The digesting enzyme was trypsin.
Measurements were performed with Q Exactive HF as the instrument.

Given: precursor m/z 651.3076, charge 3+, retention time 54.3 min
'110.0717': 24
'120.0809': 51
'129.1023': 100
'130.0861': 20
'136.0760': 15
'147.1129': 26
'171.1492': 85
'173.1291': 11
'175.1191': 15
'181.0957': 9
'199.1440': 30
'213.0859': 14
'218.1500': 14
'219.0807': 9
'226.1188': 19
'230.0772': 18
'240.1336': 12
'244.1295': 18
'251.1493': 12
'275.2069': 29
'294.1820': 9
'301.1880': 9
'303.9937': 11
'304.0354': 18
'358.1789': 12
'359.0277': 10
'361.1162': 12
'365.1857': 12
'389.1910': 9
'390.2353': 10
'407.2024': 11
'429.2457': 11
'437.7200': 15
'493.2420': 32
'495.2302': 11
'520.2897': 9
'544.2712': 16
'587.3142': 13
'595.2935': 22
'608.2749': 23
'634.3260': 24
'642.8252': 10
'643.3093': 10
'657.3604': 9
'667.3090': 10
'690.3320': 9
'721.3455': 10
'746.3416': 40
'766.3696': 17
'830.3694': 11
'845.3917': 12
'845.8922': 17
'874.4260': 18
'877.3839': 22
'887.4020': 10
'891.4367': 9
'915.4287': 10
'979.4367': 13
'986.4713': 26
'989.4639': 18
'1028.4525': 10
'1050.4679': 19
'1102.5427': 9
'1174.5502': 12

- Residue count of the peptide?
  Number of residues: 18.

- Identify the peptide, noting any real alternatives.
  * VVNDMSQKAEELDGAM[+15.9949]AK - 0.99

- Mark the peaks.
  129.1023 y1-H2O, 130.0861 y1-NH3, 147.1129 y1, 171.1492 a2, 199.1440 b2, 218.1500 y2, 301.1880 y3-CH4SO, 361.1162 internal NDM, 365.1857 y3, 429.2457 y5-CH4SO, 493.2420 y5, 544.2712 y6-CH4SO, 608.2749 y6, 721.3455 y7, 845.3917 y16-CH4SO²⁺, 845.8922 y16-CH4SO²⁺+i, 877.3839 y16²⁺, 979.4367 y9, 986.4713 y10-CH4SO, 1050.4679 y10

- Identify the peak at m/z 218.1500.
  The m/z 218.1500 peak is y2, meaning the last 2 residues (AK), charge 1+.

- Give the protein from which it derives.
  Methyl-accepting chemotaxis protein signaling domain protein (HCBAA847_1831, A0AAI8MP18), residues 512 to 529.